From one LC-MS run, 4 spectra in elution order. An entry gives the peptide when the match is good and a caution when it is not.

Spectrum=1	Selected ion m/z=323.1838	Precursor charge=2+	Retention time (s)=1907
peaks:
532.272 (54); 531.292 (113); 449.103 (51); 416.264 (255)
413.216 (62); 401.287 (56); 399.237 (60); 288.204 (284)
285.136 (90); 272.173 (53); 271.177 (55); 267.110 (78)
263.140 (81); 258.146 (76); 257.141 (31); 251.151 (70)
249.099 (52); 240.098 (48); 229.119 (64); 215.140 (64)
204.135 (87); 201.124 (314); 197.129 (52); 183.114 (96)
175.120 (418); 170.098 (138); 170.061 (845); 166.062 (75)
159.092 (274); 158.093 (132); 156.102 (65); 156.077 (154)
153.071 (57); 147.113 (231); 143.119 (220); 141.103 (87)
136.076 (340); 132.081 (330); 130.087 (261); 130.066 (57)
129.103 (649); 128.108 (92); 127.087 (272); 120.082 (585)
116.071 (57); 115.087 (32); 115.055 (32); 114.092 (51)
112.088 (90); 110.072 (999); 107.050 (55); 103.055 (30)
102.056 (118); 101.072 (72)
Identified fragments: y1 +K = 147.113; y2 +G = 204.135; y6 = 532.272; b2 +LS = 201.124; b3 +G = 258.146; y1-H2O = 129.103; y1-NH3 = 130.087; b2-H2O = 183.114
What it could be:
#1 LSGPSGK 70%
#2 none of these 30%

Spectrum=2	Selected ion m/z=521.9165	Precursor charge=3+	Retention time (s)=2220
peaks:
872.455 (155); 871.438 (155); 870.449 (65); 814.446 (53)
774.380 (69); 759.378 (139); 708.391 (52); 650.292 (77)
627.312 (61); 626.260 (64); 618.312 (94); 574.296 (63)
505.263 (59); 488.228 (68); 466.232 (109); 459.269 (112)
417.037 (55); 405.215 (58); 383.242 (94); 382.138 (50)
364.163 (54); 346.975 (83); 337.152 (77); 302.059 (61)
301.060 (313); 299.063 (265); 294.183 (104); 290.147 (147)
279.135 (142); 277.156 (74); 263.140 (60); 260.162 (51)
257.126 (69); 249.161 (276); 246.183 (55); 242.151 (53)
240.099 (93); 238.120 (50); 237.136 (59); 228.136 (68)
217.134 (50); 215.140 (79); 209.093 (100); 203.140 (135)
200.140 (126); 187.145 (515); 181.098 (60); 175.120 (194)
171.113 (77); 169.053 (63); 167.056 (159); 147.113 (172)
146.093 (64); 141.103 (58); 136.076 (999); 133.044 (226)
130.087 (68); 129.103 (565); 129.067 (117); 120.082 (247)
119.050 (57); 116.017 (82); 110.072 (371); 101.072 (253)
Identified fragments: nothing assigned
What it could be: no peptide assigned

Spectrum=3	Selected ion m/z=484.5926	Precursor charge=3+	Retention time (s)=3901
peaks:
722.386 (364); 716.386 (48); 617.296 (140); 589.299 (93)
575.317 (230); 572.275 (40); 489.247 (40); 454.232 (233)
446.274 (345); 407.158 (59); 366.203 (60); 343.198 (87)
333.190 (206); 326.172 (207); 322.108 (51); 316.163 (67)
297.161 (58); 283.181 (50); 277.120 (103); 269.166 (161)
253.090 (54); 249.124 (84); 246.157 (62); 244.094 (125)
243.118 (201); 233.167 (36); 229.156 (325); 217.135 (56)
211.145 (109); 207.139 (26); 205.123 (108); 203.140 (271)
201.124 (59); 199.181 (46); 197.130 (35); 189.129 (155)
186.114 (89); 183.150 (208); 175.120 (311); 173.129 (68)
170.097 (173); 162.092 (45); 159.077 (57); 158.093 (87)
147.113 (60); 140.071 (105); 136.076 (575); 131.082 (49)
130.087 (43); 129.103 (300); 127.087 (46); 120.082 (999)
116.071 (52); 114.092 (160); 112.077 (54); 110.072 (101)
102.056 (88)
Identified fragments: nothing assigned
What it could be: no confident match

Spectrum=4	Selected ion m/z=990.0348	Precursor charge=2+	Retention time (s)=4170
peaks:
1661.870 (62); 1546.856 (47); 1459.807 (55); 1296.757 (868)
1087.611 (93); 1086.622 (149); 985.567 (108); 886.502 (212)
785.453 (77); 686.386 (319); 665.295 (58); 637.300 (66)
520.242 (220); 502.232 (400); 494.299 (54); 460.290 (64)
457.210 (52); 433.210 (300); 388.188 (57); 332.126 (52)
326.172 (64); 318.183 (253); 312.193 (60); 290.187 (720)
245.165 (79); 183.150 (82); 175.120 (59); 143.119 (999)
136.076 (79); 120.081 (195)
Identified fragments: nothing assigned
What it could be: unidentified

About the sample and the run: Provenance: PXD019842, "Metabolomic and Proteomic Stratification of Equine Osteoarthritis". Sampled organism(s): Equus caballus. The sample: material: synovial fluid; extract: ProteoMiner depleted. Proteolysis: trypsin. Instrument: Q Exactive.